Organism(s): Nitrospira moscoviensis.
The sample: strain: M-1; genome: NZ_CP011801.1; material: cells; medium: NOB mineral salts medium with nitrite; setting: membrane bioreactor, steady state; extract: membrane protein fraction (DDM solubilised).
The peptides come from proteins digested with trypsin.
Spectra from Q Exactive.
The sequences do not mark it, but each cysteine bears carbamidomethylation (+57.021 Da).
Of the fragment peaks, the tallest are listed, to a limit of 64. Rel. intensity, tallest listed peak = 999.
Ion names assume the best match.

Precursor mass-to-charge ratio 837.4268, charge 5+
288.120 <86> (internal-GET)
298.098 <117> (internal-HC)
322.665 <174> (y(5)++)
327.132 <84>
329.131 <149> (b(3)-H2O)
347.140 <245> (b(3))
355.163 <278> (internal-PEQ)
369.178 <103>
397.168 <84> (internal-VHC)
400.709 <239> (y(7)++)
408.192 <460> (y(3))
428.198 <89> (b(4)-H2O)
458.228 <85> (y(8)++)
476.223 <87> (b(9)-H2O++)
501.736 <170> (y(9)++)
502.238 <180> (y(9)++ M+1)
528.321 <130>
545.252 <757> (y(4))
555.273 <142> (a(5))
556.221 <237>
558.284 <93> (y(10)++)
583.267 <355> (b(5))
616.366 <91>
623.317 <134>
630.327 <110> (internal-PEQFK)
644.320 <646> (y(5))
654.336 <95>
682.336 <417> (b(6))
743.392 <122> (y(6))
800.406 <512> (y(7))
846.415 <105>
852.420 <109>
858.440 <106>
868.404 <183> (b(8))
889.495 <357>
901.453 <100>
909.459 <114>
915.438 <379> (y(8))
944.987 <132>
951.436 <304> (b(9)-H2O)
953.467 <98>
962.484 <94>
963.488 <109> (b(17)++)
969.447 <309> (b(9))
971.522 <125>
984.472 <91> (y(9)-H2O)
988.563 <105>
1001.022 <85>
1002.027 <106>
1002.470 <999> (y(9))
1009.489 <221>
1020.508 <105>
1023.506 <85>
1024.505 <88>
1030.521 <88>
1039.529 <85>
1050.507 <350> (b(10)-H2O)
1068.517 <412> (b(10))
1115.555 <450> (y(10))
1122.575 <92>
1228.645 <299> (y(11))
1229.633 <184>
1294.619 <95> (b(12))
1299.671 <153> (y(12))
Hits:
- MNTVHVGETVPEQFKLDLKAEQEM[Oxidation]LALLSDGVVHCTK 99%
Modifications: oxidation on M24
Precursor error: +4.2 ppm
Intensity explained: 74%
Bonds covered: 18 of 36
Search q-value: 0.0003
Source protein: Bacterioferritin (bfrB, A0A0K2G8K8)
Taxon: Nitrospira moscoviensis
Measured neutral mass: 4182.098 Da
Stretches of unproven order: M1-T3, V4-H5, G7-E8, P11-E12, Q13-D17, L18-L25, C35-K37